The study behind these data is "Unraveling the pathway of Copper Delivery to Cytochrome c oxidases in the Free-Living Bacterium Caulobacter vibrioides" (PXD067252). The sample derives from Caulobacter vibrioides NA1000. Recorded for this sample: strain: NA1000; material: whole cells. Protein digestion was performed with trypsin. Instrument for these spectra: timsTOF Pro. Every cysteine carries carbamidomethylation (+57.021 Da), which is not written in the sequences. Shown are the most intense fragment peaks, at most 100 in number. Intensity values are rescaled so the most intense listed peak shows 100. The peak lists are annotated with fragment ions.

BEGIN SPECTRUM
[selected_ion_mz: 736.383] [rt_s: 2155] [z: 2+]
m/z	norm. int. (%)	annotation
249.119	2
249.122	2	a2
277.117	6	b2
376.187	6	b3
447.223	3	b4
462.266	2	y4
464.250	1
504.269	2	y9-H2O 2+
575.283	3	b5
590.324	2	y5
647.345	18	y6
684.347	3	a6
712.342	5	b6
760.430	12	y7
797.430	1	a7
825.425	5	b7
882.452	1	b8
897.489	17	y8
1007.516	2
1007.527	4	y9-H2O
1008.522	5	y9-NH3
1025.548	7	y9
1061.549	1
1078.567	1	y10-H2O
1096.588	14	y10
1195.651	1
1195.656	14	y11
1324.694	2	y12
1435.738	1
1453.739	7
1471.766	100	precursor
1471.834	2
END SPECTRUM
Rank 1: FEVAQHLGQSTVR, 99%
Mods: none
Molecular formula: C64H102N20O20
Share of listed intensity explained: 93%
Bond coverage: 9 of 12
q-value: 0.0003
From protein: ATP synthase subunit beta (atpD, Q9A2V9)
Location: 103-115
Protein's organism: Caulobacter vibrioides
Cleavage: one end was not made by the enzyme
Residues the ladder does not order: S10-R13